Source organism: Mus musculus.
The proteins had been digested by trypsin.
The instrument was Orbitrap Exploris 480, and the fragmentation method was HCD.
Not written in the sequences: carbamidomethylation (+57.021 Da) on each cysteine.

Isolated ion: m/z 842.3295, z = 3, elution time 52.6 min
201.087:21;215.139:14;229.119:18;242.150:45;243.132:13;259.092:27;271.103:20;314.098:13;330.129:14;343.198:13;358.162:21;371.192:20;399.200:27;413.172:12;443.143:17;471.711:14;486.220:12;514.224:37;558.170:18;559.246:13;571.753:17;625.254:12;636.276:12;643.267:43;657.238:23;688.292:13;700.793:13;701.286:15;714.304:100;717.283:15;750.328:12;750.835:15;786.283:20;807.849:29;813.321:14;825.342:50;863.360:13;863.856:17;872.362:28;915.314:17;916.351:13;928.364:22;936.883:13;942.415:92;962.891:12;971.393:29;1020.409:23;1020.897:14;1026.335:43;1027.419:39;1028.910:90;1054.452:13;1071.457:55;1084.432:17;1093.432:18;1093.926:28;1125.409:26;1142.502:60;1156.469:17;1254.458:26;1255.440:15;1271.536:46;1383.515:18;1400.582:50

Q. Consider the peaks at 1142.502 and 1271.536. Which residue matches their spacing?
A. The gap equals 129.034 and corresponds to glutamate (E), which has a residue mass of 129.043.

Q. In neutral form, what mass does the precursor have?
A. The expression (m/z − 1.00728) × 3 evaluates to 2523.967 Da.

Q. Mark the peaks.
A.
y6 714.30
y8 942.42
y18-98^2 1028.91
y10 1142.50
y9 1071.46
y7-18 825.34
y12 1400.58
y11 1271.54
b3 242.15
y5 643.27
b9 1026.34
b10-98 1027.42
y4 514.22
y14^2 807.85
y17-98^2 971.39
y19-98^2 M+1 1093.93
y15^2 872.36
internal EE 259.09
y3 399.20
internal EA 201.09
internal LED 358.16
y2 271.10
b4 371.19
y19-98^2 1093.43
internal VE 229.12
y15-17^2 863.86
b11-98 1156.47
y10^2 571.75
y13^2 M+1 750.84
b8-98 813.32
y8^2 471.71
internal EEA 330.13
internal LE-28 215.14
internal LE 243.13
a4 343.20
y16^2 936.88
y12^2 700.79
y15-18^2 863.36
y7-18^2 413.17
y13^2 750.33
y11^2 636.28
b5 486.22
y5-18 625.25

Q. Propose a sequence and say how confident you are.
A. AGLEDS[Phospho]EEDVEEAEVEAEDKDH, probability 0.99

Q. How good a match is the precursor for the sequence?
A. The error is +0.7 ppm relative to the theoretical m/z of 842.3289.